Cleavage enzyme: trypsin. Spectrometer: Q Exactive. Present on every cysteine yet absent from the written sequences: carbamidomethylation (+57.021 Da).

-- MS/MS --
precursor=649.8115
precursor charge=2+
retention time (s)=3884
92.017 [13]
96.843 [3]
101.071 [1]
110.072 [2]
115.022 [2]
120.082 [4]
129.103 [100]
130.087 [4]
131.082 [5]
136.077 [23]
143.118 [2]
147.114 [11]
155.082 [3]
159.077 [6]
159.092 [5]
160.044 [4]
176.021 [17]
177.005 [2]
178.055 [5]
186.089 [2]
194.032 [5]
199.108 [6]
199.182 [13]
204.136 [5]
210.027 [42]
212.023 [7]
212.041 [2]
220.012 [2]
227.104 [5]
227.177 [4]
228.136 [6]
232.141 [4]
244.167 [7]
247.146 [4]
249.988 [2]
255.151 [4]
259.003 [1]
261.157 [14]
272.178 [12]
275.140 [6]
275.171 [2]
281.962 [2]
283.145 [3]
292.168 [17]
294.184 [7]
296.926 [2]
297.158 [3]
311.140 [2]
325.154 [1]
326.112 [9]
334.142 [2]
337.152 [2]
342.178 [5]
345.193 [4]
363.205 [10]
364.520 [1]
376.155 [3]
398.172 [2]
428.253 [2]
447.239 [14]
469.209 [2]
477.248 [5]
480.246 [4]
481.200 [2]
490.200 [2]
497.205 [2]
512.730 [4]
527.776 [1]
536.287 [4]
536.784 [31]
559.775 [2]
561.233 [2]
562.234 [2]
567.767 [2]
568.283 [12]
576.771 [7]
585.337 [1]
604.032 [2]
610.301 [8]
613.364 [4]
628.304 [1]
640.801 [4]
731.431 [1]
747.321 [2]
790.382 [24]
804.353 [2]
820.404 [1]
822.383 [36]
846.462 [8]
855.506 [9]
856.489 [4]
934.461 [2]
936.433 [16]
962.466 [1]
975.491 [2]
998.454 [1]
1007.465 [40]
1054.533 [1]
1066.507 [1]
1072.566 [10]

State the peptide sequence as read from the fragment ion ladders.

The precursor is at m/z 649.8115, its charge is 2+, and its neutral mass is 1297.608 Da.

For the y series, read from the C-terminus and start from water plus a proton (19.018):
y1 147.114: +128.096 = K
y2 204.136: +57.022 = G
y3 261.157: +57.021 = G
y4 447.239: +186.082 = W
y5 610.301: +163.062 = Y
y7 822.383: +212.082 = a gap (could be D + P, in either order)
y8 936.433: +114.050 = N
y9 1007.465: +71.032 = A
From: last y ion; to: whole peptide (MH+); difference: 291.15 = a gap (could be K + Y, in either order)

From a start of one proton (1.007), the b ions read from the N-terminal end:
b2 292.168: +291.161 = a gap (could be K + Y, in either order)
b3 363.205: +71.037 = A
b4 477.248: +114.043 = N

From these steps alone: {291.161}AN{212.082}YWGGK.

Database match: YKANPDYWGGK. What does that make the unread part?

Gap 291.161 -> YK (291.158)
Gap 212.082 -> PD (212.080)
The whole peptide comes to 1297.609 Da, against 1297.608 measured.

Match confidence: 0.99
Assignments:
ion	m/z
y1	147.114
y2	204.136
y3	261.157
y4	447.239
y5	610.301
y7	822.383
y8	936.433
y9	1007.465
y10^2	568.283
b2	292.168
b3	363.205
b4	477.248
y1-H2O	129.103
y1-NH3	130.087
y10-NH3^2	559.775
b2-NH3	275.140
b3-H2O	345.193
PDY internal	376.155
ANPD internal	398.172
PDYW internal	562.234
immonium Y	136.077
immonium W	159.092